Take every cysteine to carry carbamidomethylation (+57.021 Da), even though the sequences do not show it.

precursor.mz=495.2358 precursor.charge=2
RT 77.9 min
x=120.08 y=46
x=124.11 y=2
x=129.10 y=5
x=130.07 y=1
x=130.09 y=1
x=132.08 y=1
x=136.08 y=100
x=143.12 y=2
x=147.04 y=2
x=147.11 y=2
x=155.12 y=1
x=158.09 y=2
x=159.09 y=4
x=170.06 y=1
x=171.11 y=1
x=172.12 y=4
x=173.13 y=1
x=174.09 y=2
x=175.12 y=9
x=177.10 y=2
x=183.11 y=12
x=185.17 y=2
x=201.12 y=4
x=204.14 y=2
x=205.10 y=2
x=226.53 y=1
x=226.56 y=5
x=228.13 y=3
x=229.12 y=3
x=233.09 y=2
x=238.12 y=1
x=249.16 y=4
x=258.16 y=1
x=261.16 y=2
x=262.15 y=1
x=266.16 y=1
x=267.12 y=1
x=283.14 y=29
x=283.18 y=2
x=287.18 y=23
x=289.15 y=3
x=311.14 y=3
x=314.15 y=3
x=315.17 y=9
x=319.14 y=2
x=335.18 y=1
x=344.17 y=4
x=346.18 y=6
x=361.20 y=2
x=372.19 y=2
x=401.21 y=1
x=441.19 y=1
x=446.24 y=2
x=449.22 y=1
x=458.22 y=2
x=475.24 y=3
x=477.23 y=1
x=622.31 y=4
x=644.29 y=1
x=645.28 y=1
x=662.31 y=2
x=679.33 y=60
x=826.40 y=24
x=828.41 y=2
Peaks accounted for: 175.12 -> y1 +R, 361.20 -> y2 +W, 475.24 -> y3 +N, 622.31 -> y4 +F, 679.33 -> y5 +G, 826.40 -> y6 +F, 311.14 -> b2 +YF, 158.09 -> y1-NH3, 344.17 -> y2-NH3, 458.22 -> y3-NH3, 662.31 -> y5-NH3, 283.14 -> a2, 177.10 -> internal FG-CO, 205.10 -> internal FG, 319.14 -> internal GFN, 120.08 -> immonium F, 136.08 -> immonium Y, 159.09 -> immonium W
Sequences that fit: {"YFGFNWR": "confident, 99%"}
Elemental formula: C50H60N12O10; Theoretical neutral mass: 988.4555 Da; Error: +1.5 ppm; Matched intensity: 69%; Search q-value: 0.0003; Protein: RecB family nuclease, putative, TM0106 family (Ferpe_0627, H9UB63); Position in protein: 334-340; Taxon: Fervidobacterium pennivorans; Residues whose order the peaks leave open: none

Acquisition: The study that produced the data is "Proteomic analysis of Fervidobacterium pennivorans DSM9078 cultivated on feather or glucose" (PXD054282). The sample is from Fervidobacterium pennivorans DSM 9078. Sample conditions: strain: DSM 9078; genome: CP003260. The peptides result from digestion with trypsin. The measurements were made on Orbitrap Exploris 480.